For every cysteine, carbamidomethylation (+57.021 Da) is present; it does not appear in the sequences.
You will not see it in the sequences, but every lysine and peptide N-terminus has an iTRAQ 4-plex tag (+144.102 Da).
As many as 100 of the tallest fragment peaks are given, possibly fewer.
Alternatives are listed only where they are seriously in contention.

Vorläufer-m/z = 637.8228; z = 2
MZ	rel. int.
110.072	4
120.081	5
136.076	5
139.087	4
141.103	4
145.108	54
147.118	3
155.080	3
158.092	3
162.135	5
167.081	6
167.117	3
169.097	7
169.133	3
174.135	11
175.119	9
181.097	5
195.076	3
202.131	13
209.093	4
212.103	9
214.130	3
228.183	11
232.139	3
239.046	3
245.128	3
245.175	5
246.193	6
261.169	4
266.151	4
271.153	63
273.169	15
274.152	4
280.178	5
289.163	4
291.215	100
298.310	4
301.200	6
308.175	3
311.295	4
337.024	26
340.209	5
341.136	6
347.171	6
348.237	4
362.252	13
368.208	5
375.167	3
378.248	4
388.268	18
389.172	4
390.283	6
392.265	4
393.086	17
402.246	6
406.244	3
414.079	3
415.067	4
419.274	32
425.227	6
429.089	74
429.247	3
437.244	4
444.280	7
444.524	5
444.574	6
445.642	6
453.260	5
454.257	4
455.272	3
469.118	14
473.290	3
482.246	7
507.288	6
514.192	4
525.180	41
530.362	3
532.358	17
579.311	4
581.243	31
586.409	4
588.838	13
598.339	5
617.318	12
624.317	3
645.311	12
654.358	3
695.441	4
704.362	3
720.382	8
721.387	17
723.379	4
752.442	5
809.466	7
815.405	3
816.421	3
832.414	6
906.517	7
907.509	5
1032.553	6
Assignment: GS[+79.9663]PGGYLGAK
P(correct): 0.99
Modified residues: phosphorylation on S2
Chemical formula: C48[13C]6H88N13[15N]2O18P
Calculated mass: 1273.6311 Da
Mass error: -0.1 ppm
Bonds covered: 8 of 9
Taxon: Homo sapiens
Observed mass: 1273.631 Da
Stretches of unproven order: G5-Y6
Assigned peaks:
m/z 136.076: Imm-Y
m/z 145.108: whole tag
m/z 174.135: a1
m/z 202.131: b1
m/z 212.103: internal PGG
m/z 271.153: b2-98
m/z 291.215: y1
m/z 341.136: a2
m/z 362.252: y2
m/z 368.208: b3-98
m/z 375.167: internal PGGY
m/z 402.246: y3-17
m/z 419.274: y3
m/z 425.227: b4-98
m/z 482.246: b5-98
m/z 532.358: y4
m/z 588.838: p-98(2+)
m/z 645.311: b6-98
m/z 752.442: y6
m/z 809.466: y7
m/z 906.517: y8

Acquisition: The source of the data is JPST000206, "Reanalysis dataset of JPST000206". This one is from Homo sapiens. Enzyme: trypsin. Note that the instrument was LTQ Orbitrap Velos.